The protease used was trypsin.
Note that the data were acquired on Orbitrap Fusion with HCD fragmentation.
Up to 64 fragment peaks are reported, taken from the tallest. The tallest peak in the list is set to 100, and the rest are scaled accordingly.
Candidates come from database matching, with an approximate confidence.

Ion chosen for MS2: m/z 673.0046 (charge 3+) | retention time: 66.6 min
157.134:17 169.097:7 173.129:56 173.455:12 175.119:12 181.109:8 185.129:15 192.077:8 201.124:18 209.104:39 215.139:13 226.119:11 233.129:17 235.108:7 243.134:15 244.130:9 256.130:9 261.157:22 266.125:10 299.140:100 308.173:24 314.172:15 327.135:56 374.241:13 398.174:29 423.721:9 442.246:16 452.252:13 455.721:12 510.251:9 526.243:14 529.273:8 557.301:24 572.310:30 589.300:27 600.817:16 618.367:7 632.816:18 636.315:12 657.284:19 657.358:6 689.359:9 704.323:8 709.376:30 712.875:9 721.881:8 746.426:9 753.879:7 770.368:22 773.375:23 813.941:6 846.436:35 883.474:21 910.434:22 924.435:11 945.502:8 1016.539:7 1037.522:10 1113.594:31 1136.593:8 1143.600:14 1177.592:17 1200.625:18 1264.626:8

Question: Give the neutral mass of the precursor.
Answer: In daltons, 2015.992, from (m/z − 1.00728) × 3.

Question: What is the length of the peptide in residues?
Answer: Its length is 18 residues.

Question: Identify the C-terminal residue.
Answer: R = arginine.

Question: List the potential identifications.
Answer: YYAIEISPAVHHTM[Oxidation]GGVR, secure

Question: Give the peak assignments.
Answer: y1 = 175.119 | internal SPA = 256.130 | a2 = 299.140 | internal AVH = 308.173 | internal AIE = 314.172 | b2 = 327.135 | b3 = 398.174 | y8-64^2 = 423.721 | y8^2 = 455.721 | y11-64^2 = 557.301 | y11^2 = 589.300 | y12-64^2 = 600.817 | y12^2 = 632.816 | y6 = 636.315 | y13-64^2 = 657.358 | y13^2 = 689.359 | y7-64 = 709.376 | y14-64^2 = 721.881 | y14^2 = 753.879 | y7 = 773.375 | y8-64 = 846.436 | y8 = 910.434 | y9-64 = 945.502 | y10-64 = 1016.539 | y11-64 = 1113.594 | y11 = 1177.592 | y12-64 = 1200.625 | y12 = 1264.626
Apparently also in the isolation window: SLPYHQMILNK [z=2] - b2 = 201.124 | y2 = 261.157 | y3 = 374.241 | y5 = 618.367 | y6 = 746.426 | y9 = 1143.600